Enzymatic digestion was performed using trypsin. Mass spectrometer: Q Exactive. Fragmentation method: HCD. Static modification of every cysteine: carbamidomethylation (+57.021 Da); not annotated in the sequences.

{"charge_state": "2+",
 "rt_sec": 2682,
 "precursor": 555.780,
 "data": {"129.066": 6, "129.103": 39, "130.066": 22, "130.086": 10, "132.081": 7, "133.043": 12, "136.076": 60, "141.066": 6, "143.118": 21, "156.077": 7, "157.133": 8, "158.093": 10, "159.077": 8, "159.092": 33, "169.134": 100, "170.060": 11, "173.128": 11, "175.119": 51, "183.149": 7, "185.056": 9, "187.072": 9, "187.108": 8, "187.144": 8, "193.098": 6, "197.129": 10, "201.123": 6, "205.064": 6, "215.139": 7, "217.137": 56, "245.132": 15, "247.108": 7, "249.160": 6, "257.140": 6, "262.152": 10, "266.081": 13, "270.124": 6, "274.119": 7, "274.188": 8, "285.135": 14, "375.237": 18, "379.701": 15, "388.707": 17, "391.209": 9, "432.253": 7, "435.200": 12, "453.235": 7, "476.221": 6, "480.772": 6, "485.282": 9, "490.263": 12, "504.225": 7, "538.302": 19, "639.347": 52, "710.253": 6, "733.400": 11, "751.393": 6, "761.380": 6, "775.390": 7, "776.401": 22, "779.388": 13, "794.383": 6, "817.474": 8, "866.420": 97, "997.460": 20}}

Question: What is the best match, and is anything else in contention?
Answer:
- LMSFRPICS: 98%

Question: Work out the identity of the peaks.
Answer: 133.04 = imm(C(cam)); 217.14 = a(2); 245.13 = b(2); 266.08 = y(2); 391.21 = internal SFR; 476.22 = y(4); 761.38 = y(6)-H2O; 779.39 = y(6); 866.42 = y(7); 997.46 = y(8)

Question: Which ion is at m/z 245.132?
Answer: m/z 245.132, ion b(2), the first 2 residues (LM), charge 1+.